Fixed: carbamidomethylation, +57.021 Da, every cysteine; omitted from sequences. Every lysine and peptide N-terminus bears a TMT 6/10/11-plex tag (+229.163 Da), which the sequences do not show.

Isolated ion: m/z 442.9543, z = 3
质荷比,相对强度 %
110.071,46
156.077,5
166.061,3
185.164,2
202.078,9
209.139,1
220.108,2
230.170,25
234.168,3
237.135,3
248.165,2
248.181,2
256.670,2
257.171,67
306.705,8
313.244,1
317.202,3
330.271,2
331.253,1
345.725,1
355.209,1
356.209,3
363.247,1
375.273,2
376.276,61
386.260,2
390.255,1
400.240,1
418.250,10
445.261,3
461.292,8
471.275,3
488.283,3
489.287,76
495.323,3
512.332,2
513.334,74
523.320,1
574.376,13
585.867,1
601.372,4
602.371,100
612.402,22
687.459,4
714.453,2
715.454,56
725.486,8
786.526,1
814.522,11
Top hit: STAILVHK (firm, 99%)
Modifications: only the fixed ones | Chemical formula: C55[13C]8H109N13[15N]2O15
Explained peaks: 110.071 immonium H, 209.139 int VH-CO, 230.170 tag ion, 237.135 int VH, 257.171 y2++, 306.705 y3++, 317.202 b1+, 363.247 y4++, 376.276 y1+, 390.255 a2+, 400.240 b2-H2O+, 418.250 b2+, 461.292 a3+, 471.275 b3-H2O+, 489.287 b3+, 495.323 y2-H2O+, 513.334 y2+, 574.376 a4+, 602.371 b4+, 612.402 y3+, 687.459 a5+, 715.454 b5+, 725.486 y4+, 786.526 a6+, 814.522 b6+

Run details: Source organism: Chryseobacterium sp. P567. Recorded for this sample: strain: WX1; material: cells; time: 24 h; medium: doxycycline degradation medium. The peptides result from digestion with trypsin. MS/MS on Orbitrap Exploris 480, fragmentation by HCD.